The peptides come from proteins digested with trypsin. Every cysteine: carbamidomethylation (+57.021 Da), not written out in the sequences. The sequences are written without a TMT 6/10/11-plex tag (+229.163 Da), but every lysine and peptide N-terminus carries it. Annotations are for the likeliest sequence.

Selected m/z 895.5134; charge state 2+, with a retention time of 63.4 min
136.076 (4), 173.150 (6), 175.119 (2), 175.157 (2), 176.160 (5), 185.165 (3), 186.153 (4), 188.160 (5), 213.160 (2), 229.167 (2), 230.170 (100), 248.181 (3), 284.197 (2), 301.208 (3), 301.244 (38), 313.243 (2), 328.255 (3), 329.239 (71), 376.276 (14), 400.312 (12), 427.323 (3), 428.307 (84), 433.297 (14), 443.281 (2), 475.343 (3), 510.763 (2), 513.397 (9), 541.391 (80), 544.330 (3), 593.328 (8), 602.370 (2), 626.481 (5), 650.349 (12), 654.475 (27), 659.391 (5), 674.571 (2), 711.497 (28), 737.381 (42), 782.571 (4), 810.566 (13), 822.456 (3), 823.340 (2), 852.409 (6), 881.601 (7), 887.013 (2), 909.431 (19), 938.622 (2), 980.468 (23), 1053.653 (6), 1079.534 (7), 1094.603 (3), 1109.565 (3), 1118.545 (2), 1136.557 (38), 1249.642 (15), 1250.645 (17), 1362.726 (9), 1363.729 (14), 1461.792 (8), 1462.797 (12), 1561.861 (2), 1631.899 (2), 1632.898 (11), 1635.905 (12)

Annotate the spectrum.
185.165 = internal-VL-CO, 213.160 = internal-VL, 230.170 = intact tag, 284.197 = internal-LIG, 301.244 = a1, 329.239 = b1, 376.276 = y1, 400.312 = a2, 428.307 = b2, 433.297 = y2, 513.397 = a3, 541.391 = b3, 593.328 = y3, 626.481 = a4, 650.349 = y4, 654.475 = b4, 711.497 = b5, 737.381 = y5, 782.571 = a6, 810.566 = b6, 852.409 = y6, 881.601 = b7, 909.431 = y7, 938.622 = b8, 980.468 = y8, 1053.653 = b9, 1079.534 = y9, 1118.545 = y10-H2O, 1136.557 = y10, 1249.642 = y11, 1250.645 = y11 isotope, 1362.726 = y12, 1363.729 = y12 isotope, 1461.792 = y13, 1462.797 = y13 isotope

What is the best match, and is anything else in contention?
VVLIGVAGDSGCGK, probability 0.99
Further peaks fit a co-eluting peptide: GLTTGYESAVAIPSAGDAEDLTKENVKR/4 at m/z 895.74, with 175.119 = y1, 602.370 = b4, 659.391 = b5, 822.456 = b6, 1109.565 = b9